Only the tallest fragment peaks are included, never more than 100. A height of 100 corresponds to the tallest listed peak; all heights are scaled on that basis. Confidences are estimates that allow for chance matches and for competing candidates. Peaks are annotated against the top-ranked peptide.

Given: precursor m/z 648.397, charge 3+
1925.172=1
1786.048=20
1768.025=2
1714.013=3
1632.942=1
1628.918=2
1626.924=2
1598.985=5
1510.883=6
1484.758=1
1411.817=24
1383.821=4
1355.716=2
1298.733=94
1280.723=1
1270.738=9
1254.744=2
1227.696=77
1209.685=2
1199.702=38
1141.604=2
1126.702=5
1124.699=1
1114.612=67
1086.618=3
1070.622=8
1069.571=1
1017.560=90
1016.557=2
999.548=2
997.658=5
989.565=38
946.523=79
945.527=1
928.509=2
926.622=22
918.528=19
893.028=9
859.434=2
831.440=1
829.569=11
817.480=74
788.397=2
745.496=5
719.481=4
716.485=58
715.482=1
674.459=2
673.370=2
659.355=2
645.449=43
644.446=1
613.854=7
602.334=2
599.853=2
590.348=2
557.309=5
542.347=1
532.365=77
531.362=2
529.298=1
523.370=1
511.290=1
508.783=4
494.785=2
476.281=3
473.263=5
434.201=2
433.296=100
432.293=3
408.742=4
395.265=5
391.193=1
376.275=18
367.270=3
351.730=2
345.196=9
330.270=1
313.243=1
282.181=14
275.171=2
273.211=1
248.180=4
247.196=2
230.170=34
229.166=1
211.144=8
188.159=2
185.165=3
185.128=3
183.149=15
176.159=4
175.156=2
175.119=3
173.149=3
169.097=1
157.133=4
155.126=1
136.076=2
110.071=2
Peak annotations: 376.275 y1, 433.296 y2, 532.365 y3, 645.449 y4, 716.485 y5, 829.569 y6, 926.622 y7, 997.658 y8, 1126.702 y9, 1598.985 y11, 345.196 b1, 351.730 b2++, 817.480 b3, 946.523 b4, 1017.560 b5, 1114.612 b6, 1227.696 b7, 1298.733 b8, 1411.817 b9, 1510.883 b10, 928.509 b4-H2O, 999.548 b5-H2O, 1209.685 b7-H2O, 1280.723 b8-H2O, 674.459 a2, 918.528 a4, 989.565 a5, 1086.618 a6, 1199.702 a7, 1270.738 a8, 1383.821 a9, 157.133 IA-CO internal, 169.097 AP internal, 183.149 PI-CO internal, 185.128 IA internal, 211.144 PI internal, 282.181 API internal, 395.265 PIAL internal, 602.334 K[TMT6plex]DE internal, 673.370 K[TMT6plex]DEA internal, 230.170 tag ion
Proposed sequence: [TMT6plex]-DK[TMT6plex]DEAPIALVGK[TMT6plex]
Confidence: 99%
Competing matches: -
Mods: a TMT 6/10/11-plex tag on the N-terminus, a TMT 6/10/11-plex tag on K2 and a TMT 6/10/11-plex tag on K12

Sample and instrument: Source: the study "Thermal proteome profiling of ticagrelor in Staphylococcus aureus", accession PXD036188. The sample derives from Staphylococcus aureus. The sample: tmt mix: ticagrelor doses and temperatures (2D thermal proteome profiling). Digestion: trypsin. Mass spectrometer: Q Exactive.